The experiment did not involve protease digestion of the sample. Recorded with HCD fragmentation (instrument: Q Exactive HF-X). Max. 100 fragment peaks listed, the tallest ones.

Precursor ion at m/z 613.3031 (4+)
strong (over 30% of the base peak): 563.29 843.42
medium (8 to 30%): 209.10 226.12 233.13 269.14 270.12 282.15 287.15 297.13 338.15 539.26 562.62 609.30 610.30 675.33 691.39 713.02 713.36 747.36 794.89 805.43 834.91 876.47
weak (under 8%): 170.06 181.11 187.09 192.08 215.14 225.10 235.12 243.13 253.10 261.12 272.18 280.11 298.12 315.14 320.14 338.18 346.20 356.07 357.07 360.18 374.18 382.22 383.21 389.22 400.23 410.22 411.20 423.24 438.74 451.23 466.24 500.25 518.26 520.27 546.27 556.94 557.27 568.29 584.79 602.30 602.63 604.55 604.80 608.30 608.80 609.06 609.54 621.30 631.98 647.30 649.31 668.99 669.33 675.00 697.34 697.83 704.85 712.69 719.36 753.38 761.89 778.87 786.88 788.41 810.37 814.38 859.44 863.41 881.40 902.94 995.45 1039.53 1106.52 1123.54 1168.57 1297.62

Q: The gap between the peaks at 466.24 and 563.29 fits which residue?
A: The match is proline (P): gap 97.05, residue mass 97.05.

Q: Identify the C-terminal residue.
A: Residue: tyrosine (Y).

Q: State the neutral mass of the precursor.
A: 2449.183 Da, i.e. (m/z − 1.00728) × 4.

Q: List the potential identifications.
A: QWIEAHPYKEEYANKPQRY [very high, 99%]

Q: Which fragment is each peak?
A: 181.11 -> int AH-CO, 209.10 -> int AH, 215.14 -> int IE-CO, 226.12 -> int PQ, 233.13 -> int PY-CO, 235.12 -> int HP, 243.13 -> int IE, 261.12 -> int PY, 282.15 -> y4++, 287.15 -> a2, 297.13 -> b2-H2O, 298.12 -> b2-NH3, 315.14 -> b2, 320.14 -> int EAH-H2O, 338.15 -> int EAH, 338.18 -> y2, 346.20 -> y5++, 374.18 -> b6-H2O++, 382.22 -> int PQR, 389.22 -> int PYK, 400.23 -> a3, 410.22 -> b3-H2O, 411.20 -> b3-NH3, 438.74 -> y7++, 451.23 -> int IEAH, 466.24 -> y3, 500.25 -> int WIEA, 518.26 -> int PYKE, 520.27 -> y8++, 539.26 -> b4-H2O, 546.27 -> y4-NH3, 557.27 -> b4, 562.62 -> y13+++, 563.29 -> y4, 568.29 -> b9-H2O++, 584.79 -> y9++, 608.30 -> y14+++, 608.80 -> parent-H2O++++, 610.30 -> b5-H2O, 631.98 -> y15+++, 647.30 -> int PYKEE, 649.31 -> y10++, 675.00 -> y16+++, 675.33 -> y16+++ isotope, 691.39 -> y5, 697.34 -> b11-H2O++, 697.83 -> b11-NH3++, 704.85 -> y11-NH3++, 712.69 -> y17+++, 713.02 -> y17+++ isotope, 713.36 -> y11++, 747.36 -> b6-H2O, 778.87 -> b12-H2O++, 788.41 -> y6-NH3, 794.89 -> y12++, 805.43 -> y6, 810.37 -> int PYKEEY, 814.38 -> b13-H2O++, 834.91 -> y13-NH3++, 843.42 -> y13++, 859.44 -> y7-NH3, 876.47 -> y7, 902.94 -> y14-H2O++, 1039.53 -> y8, 1168.57 -> y9, 1297.62 -> y10

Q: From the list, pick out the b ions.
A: b2 and b4.

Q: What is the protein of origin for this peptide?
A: Pupal cuticle protein Edg-78E (HERILL_LOCUS13158, A0A7R8V0P3), residues 116 to 134 (not unique: other genes encoding it, 1).

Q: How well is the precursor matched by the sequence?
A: Using the theoretical m/z of 613.3026, one obtains an error of +0.7 ppm.